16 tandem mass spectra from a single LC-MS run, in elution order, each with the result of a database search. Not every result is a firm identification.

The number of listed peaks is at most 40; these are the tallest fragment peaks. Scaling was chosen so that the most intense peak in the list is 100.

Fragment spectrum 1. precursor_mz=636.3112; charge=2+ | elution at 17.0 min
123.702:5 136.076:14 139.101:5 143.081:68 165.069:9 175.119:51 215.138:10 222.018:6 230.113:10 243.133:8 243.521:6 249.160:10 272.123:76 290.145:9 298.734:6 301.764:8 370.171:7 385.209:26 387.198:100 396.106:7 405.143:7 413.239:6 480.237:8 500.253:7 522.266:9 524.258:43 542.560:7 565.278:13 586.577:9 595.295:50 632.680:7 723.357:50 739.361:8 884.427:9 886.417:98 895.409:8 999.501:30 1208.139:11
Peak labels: 175.119 y1; 290.145 y2; 387.198 y3; 524.258 y4; 595.295 y5; 723.357 y6; 886.417 y7; 999.501 y8; 500.253 y8(2+); 143.081 b2; 272.123 b3; 385.209 b4; 884.427 b8; 370.171 y3-17; 215.138 int EL-28; 243.133 int EL; 136.076 imm(Y)
Call: AAELYQAHPDR at M+1
Confidence: 90%
Mods: none | From protein: peptidylprolyl isomerase (THSYN_28850, A0A2K8UG46) | Protein positions: 146-156

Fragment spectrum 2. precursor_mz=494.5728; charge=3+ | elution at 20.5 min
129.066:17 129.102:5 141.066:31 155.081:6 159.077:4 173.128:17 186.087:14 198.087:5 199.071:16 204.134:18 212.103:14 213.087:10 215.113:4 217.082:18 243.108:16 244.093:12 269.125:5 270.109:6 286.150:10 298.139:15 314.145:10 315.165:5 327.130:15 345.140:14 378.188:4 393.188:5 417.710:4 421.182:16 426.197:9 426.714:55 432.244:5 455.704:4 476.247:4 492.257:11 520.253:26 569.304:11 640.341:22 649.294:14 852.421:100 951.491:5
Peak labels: 204.134 y2; 432.244 y4; 569.304 y5; 640.341 y6; 378.188 y7(2+); 852.421 y8; 426.714 y8(2+); 951.491 y9; 476.247 y9(2+); 186.087 b3; 243.108 b4; 314.145 b5; 129.102 y1-18; 315.165 y3-18; 417.710 y8-18(2+); 215.113 a4; 286.150 a5; 129.066 int GA; 199.071 int DT-18; 213.087 int PD; 217.082 int DT; 244.093 int GAD; 345.140 int GADT; 421.182 int PDAH; 520.253 int PDAHV; 649.294 int PDAHVE
Call: GGAGADTVPDAHVEGK at M+1
Confidence: 99%
Mods: none | From protein: Catalase-peroxidase (katG, A0A2K8U2Z3) | Protein positions: 356-371

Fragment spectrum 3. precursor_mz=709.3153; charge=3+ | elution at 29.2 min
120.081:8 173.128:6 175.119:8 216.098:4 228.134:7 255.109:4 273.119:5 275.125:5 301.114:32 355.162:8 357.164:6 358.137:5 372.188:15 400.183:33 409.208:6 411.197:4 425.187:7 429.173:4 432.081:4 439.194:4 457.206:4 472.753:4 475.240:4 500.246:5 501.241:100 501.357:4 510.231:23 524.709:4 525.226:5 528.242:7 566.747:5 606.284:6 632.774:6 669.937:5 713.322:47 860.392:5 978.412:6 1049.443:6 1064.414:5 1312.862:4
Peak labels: 175.119 y1; 501.241 y4; 713.322 y6; 357.164 y6(2+); 860.392 y7; 475.240 b4; 606.284 b5; 425.187 b7(2+); 978.412 b8; 1049.443 b9; 525.226 b9(2+); 632.774 b11(2+); 273.119 y2-17; 566.747 b10-18(2+); 173.128 a2; 216.098 int TN; 275.125 int HH; 457.206 int FPDP; 120.081 imm(F)
Call: TVHHMQDEATNFPDPNDR at M+2
Confidence: 99%
Mods: none | From protein: RNA polymerase-binding transcription factor DksA (dksA, A0A2K8UC87) | Protein positions: 57-74

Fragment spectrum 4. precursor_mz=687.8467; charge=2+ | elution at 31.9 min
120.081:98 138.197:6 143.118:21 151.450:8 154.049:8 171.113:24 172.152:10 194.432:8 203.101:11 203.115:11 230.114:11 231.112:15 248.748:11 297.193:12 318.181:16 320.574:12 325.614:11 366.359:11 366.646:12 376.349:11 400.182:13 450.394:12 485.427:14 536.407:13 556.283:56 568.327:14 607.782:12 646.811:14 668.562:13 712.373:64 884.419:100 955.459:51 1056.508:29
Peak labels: 556.283 y6; 712.373 y8; 884.419 y10; 955.459 y11; 1056.508 y12; 171.113 b2; 318.181 b3; 143.118 a2; 230.114 int TAG; 120.081 imm(F)
Call: GLFTAGDGVGASGHK at M+1
Confidence: 90%
Mods: none | From protein: Adenylyl-sulfate reductase subunit alpha (THSYN_16400, A0A2K8UBE1) | Protein positions: 462-476

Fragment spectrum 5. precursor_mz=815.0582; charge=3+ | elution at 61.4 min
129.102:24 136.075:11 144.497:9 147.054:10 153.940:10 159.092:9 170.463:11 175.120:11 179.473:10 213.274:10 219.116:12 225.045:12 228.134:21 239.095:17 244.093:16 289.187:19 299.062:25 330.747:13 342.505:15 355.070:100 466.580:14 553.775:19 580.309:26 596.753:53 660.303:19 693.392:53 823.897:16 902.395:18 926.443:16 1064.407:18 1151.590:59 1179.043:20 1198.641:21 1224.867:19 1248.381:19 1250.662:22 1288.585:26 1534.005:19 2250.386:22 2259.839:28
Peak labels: 289.187 y3; 580.309 y5; 693.392 y6; 1151.590 y10; 1250.662 y11; 660.303 b6; 596.753 b10(2+); 129.102 y1-18; 136.075 imm(Y)
Call: KMEEAAQEQM[Oxidation]VTEEVLYQAAK at M+1
Confidence: 90%
Mods: oxidation on M10 | From protein: peptidylprolyl isomerase (THSYN_23070, A0A2K8UH35) | Protein positions: 88-108

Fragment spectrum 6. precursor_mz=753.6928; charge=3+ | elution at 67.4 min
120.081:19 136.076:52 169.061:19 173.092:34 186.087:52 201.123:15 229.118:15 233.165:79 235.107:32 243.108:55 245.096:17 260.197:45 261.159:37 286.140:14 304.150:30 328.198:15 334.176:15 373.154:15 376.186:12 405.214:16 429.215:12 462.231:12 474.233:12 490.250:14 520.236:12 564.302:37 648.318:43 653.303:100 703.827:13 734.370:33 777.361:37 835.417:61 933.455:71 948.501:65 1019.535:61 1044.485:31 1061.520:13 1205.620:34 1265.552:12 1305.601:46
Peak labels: 260.197 y2; 490.250 y4; 648.318 y6; 777.361 y7; 933.455 y9; 1061.520 y10; 1305.601 y12; 653.303 y12(2+); 703.827 y13(2+); 186.087 b2; 243.108 b3; 1044.485 y10-17; 169.061 b2-17; 201.123 int VT; 229.118 int VE; 235.107 int YA; 245.096 int PM[Oxidation]; 286.140 int GVE; 334.176 int GIY; 373.154 int PM[Oxidation]Q; 405.214 int GIYA; 136.076 imm(Y)
Call: GQGIYAYVTPM[Oxidation]QGVEGTDDLK at M+1
Confidence: 99%
Mods: oxidation on M11 | From protein: Acetyl-coenzyme A synthetase (acsA, A0A2K8UFN0) | Protein positions: 556-576

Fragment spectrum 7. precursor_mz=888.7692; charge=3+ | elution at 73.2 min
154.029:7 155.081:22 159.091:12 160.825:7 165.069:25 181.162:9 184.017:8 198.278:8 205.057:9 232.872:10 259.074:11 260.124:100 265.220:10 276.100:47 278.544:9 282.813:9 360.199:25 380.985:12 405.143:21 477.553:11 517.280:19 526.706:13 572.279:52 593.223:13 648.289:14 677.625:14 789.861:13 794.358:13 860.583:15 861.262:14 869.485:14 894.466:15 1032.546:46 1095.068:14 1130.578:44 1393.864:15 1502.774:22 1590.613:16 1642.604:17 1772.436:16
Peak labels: 360.199 y3; 572.279 y5; 869.485 y8; 1032.546 y9; 1502.774 y13; 276.100 b2; 405.143 b3; 259.074 b2-17
Call: M[Oxidation]QEASQQTAAVGHYIYAIIPDQGR at M+1
Confidence: 70%
Also possible: M[Oxidation]QEASQ[Deamidated]QTAAVGHYIYAIIPDQGR - 10%; M[Oxidation]QEASQQ[Deamidated]TAAVGHYIYAIIPDQGR - 10%
Deamidation and a 13C precursor both add about 1 Da.
From protein: Gas vesicle protein GvpFL (THSYN_11800, A0A2K8UGS0) | Protein positions: 1-24

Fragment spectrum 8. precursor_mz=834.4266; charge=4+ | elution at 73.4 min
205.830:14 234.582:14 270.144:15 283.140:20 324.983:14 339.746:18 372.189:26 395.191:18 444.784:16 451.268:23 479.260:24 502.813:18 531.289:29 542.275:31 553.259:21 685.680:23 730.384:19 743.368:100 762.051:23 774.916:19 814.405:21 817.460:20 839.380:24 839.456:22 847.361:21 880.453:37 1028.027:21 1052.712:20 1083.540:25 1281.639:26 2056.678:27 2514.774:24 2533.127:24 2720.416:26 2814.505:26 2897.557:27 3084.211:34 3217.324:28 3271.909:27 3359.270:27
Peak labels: 531.289 y5; 743.368 y7; 372.189 y7(2+); 814.405 y8; 1083.540 y11; 542.275 y11(2+); 1281.639 y13; 880.453 y19(2+); 270.144 int APT; 283.140 int PAN; 395.191 int PEPA; 479.260 int PPAAAA; 553.259 int PEPASA
Call: ALDPEPASATLPEPANPPAAAAPTPTAAPDAAVDR at M+1
Confidence: 55%
Also possible: something unlisted - 45%

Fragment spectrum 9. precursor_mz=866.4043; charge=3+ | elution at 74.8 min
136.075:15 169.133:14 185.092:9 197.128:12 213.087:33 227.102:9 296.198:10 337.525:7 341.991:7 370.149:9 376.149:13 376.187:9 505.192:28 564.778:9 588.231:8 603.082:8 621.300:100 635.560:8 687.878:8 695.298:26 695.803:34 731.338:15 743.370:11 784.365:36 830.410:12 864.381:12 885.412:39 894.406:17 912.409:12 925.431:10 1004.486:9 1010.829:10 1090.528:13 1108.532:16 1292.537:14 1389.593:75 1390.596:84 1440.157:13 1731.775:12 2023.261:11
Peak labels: 621.300 y5; 784.365 y6; 885.412 y7; 1292.537 y10; 1389.593 y11; 695.298 y11(2+); 912.409 b9; 1108.532 b11; 731.338 b8-18; 894.406 b9-18; 1090.528 b11-18; 169.133 int PV-28; 185.092 int PD-28; 197.128 int PV; 213.087 int PD; 227.102 int PE; 296.198 int PVV; 376.149 int PDY; 505.192 int PDYE; 136.075 imm(Y); 695.803 y11(2+) 13C; 1390.596 y11 13C
Call: GTAATM[Oxidation]TVYPVVPDYETYPEYGR at M+1
Confidence: 90%
Mods: oxidation on M6 | From protein: Sulfide:quinone reductase (THSYN_32215, A0A2K8UJ33) | Protein positions: 425-447

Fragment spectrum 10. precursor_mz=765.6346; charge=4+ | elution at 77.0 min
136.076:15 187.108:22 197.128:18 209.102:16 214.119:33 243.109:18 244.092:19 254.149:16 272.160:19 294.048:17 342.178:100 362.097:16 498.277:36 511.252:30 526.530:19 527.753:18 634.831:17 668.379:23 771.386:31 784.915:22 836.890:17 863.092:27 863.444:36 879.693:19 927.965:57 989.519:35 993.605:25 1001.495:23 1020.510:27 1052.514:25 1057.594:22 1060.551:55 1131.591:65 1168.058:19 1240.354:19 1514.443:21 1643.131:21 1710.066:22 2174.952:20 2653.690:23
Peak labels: 498.277 y4; 668.379 y6; 989.519 y9; 1060.551 y10; 1131.591 y11; 634.831 y12(2+); 771.386 y15(2+); 863.444 y17(2+); 927.965 y18(2+); 1001.495 y19(2+); 214.119 b2; 342.178 b3; 187.108 int VS; 209.102 int AH; 243.109 int NQ; 254.149 int IGT-18; 272.160 int IGT; 136.076 imm(Y)
Call: VNQIGTLTETM[Oxidation]EAIAMAHAAGYTAVVSHR at M+1
Confidence: 90%
Mods: oxidation on M11 | From protein: Enolase (eno, A0A2K8UD82) | Protein positions: 337-365

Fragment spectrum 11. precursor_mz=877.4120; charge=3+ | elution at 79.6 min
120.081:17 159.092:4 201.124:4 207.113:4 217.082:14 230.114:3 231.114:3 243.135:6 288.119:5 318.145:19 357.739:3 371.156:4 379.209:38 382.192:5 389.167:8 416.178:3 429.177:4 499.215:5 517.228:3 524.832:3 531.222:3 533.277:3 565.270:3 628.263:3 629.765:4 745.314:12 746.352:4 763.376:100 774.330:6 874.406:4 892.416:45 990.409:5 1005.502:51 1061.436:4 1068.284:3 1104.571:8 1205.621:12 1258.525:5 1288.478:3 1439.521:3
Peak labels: 379.209 y3; 565.270 y5; 763.376 y7; 382.192 y7(2+); 892.416 y8; 1005.502 y9; 1104.571 y10; 1205.621 y11; 217.082 b2; 288.119 b3; 389.167 b4; 517.228 b5; 774.330 b7; 990.409 b9; 1061.436 b10; 746.352 y7-17; 874.406 y8-18; 371.156 b4-18; 499.215 b5-18; 628.263 b6-18; 1258.525 b12-18; 201.124 int TV; 230.114 int TQ; 243.135 int LE; 416.178 int DATQ; 120.081 imm(F)
Call: TDATQEQTDAQSFTVLEPTADGFR at M+2
Confidence: 99%
Mods: none | From protein: Catalase-peroxidase (katG, A0A2K8U2Z3) | Protein positions: 571-594

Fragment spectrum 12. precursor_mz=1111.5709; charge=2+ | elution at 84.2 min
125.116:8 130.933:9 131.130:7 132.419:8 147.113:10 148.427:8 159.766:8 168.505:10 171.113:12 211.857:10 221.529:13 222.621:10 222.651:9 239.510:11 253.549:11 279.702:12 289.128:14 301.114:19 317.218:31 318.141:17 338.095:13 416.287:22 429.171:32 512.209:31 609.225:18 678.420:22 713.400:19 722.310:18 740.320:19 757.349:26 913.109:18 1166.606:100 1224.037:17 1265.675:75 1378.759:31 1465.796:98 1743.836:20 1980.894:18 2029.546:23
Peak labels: 147.113 y1; 317.218 y3; 416.287 y4; 678.420 y6; 1166.606 y11; 1265.675 y12; 1378.759 y13; 1465.796 y14; 301.114 b3; 429.171 b4; 757.349 b7; 512.209 b5-18; 740.320 b7-17; 171.113 int VA
Call: N[Deamidated]GQQTNISLVNTSADYVVAVK
Confidence: 95%
Mods: deamidation on N1 | From protein: Uncharacterized protein (THSYN_28855, A0A2K8UG91) | Protein positions: 29-49

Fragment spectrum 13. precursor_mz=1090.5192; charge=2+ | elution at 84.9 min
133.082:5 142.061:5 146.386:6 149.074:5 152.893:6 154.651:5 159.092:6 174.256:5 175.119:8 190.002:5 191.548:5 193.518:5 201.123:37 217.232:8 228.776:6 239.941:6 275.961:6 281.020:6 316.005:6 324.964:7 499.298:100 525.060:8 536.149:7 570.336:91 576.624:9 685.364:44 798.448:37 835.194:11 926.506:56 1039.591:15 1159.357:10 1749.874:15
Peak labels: 175.119 y1; 499.298 y4; 570.336 y5; 685.364 y6; 798.448 y7; 926.506 y8; 1039.591 y9; 201.123 a2
Call: DINSGPYDDYIQIDAPINR at M+1
Confidence: 90%
Mods: none | From protein: Probable periplasmic serine endoprotease DegP-like (THSYN_08135, A0A2K8U794) | Protein positions: 238-256

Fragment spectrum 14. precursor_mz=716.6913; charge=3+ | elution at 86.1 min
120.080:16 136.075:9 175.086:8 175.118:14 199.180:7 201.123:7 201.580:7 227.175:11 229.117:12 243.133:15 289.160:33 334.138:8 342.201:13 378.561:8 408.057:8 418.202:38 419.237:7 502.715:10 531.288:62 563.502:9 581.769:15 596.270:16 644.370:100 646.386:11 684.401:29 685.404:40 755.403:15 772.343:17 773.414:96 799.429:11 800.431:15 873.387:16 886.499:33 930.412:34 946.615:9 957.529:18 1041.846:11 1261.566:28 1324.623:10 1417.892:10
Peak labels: 175.118 y1; 289.160 y2; 418.202 y3; 531.288 y4; 644.370 y5; 773.414 y6; 886.499 y7; 957.529 y8; 334.138 b3; 772.343 b7; 873.387 b8; 930.412 b9; 1261.566 b12; 755.403 y6-18; 199.180 int IL-28; 201.123 int VT; 227.175 int IL; 243.133 int IE; 120.080 imm(F); 136.075 imm(Y)
Call: FDAMHAVTGPYAIEILENR at M+1
Confidence: 99%
Mods: none | From protein: phosphoglucomutase (alpha-D-glucose-1,6-bisphosphate-dependent) (THSYN_06570, A0A2K8U4Y8) | Protein positions: 211-229

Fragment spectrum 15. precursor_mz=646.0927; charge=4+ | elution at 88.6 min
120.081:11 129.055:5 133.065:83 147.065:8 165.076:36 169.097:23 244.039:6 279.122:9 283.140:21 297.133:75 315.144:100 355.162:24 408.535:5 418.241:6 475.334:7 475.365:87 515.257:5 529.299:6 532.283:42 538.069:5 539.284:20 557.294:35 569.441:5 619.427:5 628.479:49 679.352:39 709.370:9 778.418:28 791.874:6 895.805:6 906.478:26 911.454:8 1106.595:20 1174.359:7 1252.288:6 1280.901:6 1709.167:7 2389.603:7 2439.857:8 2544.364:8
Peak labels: 418.241 y4; 532.283 y5; 679.352 y6; 778.418 y7; 906.478 y8; 1106.595 y10; 557.294 b6; 911.454 b10; 515.257 y5-17; 539.284 b6-18; 529.299 a6; 283.140 int PAN; 355.162 int PAAD; 120.081 imm(F)
Call: SPTTGLPAADPANPALSIQVFNGVSR at M+1
Confidence: 90%
Mods: none | From protein: Uncharacterized protein (THSYN_28855, A0A2K8UG91) | Protein positions: 318-343

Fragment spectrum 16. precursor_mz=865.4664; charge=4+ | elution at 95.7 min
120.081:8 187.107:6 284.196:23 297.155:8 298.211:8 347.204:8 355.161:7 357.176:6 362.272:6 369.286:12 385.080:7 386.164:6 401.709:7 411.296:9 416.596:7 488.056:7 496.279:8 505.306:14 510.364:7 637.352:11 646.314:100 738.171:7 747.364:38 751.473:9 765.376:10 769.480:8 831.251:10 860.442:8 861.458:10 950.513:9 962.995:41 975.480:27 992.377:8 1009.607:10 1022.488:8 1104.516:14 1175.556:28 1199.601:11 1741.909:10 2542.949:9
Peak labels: 347.204 y3; 646.314 y6; 747.364 y7; 860.442 y8; 975.480 y9; 1104.516 y10; 1175.556 y11; 962.995 y18(2+); 284.196 b3; 510.364 b5; 769.480 b8; 751.473 b8-18; 297.155 int PQA; 298.211 int LAI; 355.161 int EPQ; 357.176 int TGTP; 411.296 int LAII; 637.352 int PPDTIL
Call: VLAIITGTPLEEPQAPPDTILIAEDLTPSDTAR at M+1
Confidence: 90%
Mods: none | From protein: phosphoenolpyruvate--protein phosphotransferase (THSYN_16765, A0A2K8UBK4) | Protein positions: 416-448

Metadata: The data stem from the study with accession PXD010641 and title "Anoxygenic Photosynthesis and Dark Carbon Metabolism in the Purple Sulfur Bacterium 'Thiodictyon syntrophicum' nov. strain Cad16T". Sample from Candidatus Thiodictyon syntrophicum str. Cad16. Sample conditions: strain: Cad16T; genome: GCA_002813775.1; material: cells from in situ dialysis bag culture; medium: autotrophic Pfennig's medium II; setting: Lake Cadagno chemocline, in situ. The digest was prepared with trypsin. Setup: Q Exactive, HCD.